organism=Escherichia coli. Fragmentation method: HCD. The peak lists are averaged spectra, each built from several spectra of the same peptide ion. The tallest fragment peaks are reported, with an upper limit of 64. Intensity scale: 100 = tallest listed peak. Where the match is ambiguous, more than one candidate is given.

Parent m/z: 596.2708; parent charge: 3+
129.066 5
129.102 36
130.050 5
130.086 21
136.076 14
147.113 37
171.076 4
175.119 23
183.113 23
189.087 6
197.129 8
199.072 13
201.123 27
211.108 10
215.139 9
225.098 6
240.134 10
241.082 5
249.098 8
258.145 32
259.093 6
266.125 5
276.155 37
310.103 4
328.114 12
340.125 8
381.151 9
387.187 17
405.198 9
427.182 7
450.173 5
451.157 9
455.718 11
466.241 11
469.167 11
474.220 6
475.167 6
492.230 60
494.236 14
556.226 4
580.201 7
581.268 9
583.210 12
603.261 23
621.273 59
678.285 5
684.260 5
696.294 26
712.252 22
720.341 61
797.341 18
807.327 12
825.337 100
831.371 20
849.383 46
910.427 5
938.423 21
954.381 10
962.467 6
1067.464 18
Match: IDQHSDEIEVESEEK
Probability: 99%
Mods: none | Elemental formula: C73H115N19O33 | Calculated mass: 1785.7905 Da | Organism: Escherichia coli
Peak identities:
y1-H2O	129.102
y1-NH3	130.086
y1	147.113
a2	201.123
b2-H2O	211.108
internal-HS	225.098
internal-EE-H2O	241.082
y2-H2O	258.145
internal-EE	259.093
internal-QH	266.125
y2	276.155
internal-HSD	340.125
internal-DQH	381.151
y3-H2O	387.187
y3	405.198
a4	466.241
internal-HSDE	469.167
y4-H2O	474.220
internal-ESEE	475.167
y4	492.230
b4	494.236
b5	581.268
y5-H2O	603.261
y5	621.273
b6-H2O	678.285
b6	696.294
y6	720.341
a7	797.341
b7-H2O	807.327
b7	825.337
y7-H2O	831.371
y7	849.383
a8	910.427
b8	938.423
y8	962.467
b9	1067.464